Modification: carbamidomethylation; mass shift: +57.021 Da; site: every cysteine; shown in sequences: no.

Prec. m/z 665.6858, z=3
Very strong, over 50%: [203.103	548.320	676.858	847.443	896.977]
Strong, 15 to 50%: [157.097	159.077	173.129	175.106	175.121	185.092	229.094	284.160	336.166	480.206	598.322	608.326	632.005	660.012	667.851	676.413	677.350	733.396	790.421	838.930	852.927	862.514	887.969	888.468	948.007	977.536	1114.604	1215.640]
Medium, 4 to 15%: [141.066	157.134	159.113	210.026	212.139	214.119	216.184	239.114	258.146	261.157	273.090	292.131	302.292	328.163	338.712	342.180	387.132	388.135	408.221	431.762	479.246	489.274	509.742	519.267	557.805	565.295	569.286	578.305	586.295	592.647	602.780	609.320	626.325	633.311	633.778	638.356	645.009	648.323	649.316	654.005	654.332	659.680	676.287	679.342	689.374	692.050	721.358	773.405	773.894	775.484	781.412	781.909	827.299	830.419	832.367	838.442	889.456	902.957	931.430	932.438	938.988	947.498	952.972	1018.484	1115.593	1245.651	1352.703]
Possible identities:
- TTVNNLHTHDSVKPYIR: 99%
Formula: C87H139N27O27; Calculated mass: 1994.0334 Da; Matched intensity: 70%; Backbone bonds with an ion: 14 of 16; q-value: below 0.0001; Species: Ectocarpus siliculosus
Annotated peaks: a2 175.106; y1 175.121; b2-H2O 185.092; b2 203.103; int(VN) 214.119; int(NN) 229.094; int(HT) 239.114; b3-H2O 284.160; int(VNN) 328.163; y5++ 338.712; int(NNL) 342.180; y7++ 431.762; y8++ 489.274; y4 548.320; y9++ 557.805; y14+++ 565.295; y15+++ 598.322; y10++ 608.326; y16+++ 632.005; parent-H2O+++ 659.680; parent-NH3+++ 660.012; y11-H2O++ 667.851; y5 676.413; y11++ 676.858; y12++ 733.396; y6 775.484; y13-H2O++ 781.412; y13-NH3++ 781.909; y13++ 790.421; y14-H2O++ 838.442; y14-NH3++ 838.930; y14++ 847.443; y7 862.514; y15-H2O++ 887.969; y15-NH3++ 888.468; y15++ 896.977; y16-NH3++ 938.988; y16++ 947.498; y16++ isotope 948.007; y8 977.536; y9 1114.604; y10 1215.640; y11 1352.703

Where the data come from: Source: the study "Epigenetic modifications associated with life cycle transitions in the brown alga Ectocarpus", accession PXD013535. Species of origin: Ectocarpus siliculosus. Recorded for this sample: strain: Ec32; material: histones from isolated nuclei; extract: acid-extracted histones, SDS-PAGE gel band, protease digest. The digestion used trypsin. Data were collected with HCD fragmentation on Q Exactive HF-X.